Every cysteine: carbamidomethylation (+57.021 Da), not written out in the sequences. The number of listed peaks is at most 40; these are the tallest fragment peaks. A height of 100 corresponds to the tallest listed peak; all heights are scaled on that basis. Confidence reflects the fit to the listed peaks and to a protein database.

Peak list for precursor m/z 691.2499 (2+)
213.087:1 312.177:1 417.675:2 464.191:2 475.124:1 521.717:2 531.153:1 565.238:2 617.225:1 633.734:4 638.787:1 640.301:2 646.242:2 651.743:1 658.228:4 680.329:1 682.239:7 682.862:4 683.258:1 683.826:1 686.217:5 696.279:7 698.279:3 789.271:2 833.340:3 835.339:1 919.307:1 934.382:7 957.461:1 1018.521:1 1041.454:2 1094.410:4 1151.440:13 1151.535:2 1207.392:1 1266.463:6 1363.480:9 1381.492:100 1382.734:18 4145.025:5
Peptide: DDGCTHMTCER
Estimated probability: 0.99
Mods: only the fixed ones
Formula: C50H80N18O22S3
Monoisotopic mass: 1380.4857 Da
Precursor error: -0.3 ppm
Cleavages seen: 9 of 10
Matched peaks:
464.191: y3
531.153: b5-H2O
565.238: y4
633.734: y10 2+
658.228: a6
682.239: precursor-H2O 2+
686.217: b6
696.279: y5
833.340: y6
934.382: y7
1094.410: y8
1151.440: y9
1207.392: b10
1266.463: y10
1381.492: precursor

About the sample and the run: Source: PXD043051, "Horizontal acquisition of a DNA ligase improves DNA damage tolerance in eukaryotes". Organism(s): Adineta vaga. The sample: material: whole animal soluble protein extract. Protease for the digest: trypsin. The data come from timsTOF Pro.